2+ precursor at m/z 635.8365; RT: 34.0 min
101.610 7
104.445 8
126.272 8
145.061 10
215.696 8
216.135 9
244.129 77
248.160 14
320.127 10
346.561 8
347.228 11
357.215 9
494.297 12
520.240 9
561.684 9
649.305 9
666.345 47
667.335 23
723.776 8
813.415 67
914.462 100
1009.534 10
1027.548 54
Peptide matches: {"SGVLTFGDFVTK": "firm"}
Molecular formula: C59H91N13O18; Calculated monoisotopic mass: 1269.6605 Da; Explained intensity: 80%; Measured neutral mass: 1269.658 Da
Assignments: y8 at 914.462; b3 at 244.129; y7 at 813.415; y9 at 1027.548; y6 at 666.345; y2 at 248.160; y4 at 494.297; y3 at 347.228; b2 at 145.061; y9-H2O at 1009.534; a3 at 216.135; b4 at 357.215

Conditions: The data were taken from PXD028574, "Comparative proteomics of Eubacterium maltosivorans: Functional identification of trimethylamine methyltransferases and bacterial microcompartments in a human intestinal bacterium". The biological source of the sample is Eubacterium maltosivorans. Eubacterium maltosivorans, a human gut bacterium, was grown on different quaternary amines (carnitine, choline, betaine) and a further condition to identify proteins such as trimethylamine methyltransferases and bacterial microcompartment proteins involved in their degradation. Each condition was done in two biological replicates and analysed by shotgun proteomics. Sample conditions: material: cells; medium: basal medium with 2.5 g/L peptone and 2.5 g/L yeast extract; treatment: carnitine; dose: 20 mM; time: late exponential phase. Digestion protease: trypsin. Acquisition details: instrument Orbitrap Exploris 480, fragmentation HCD.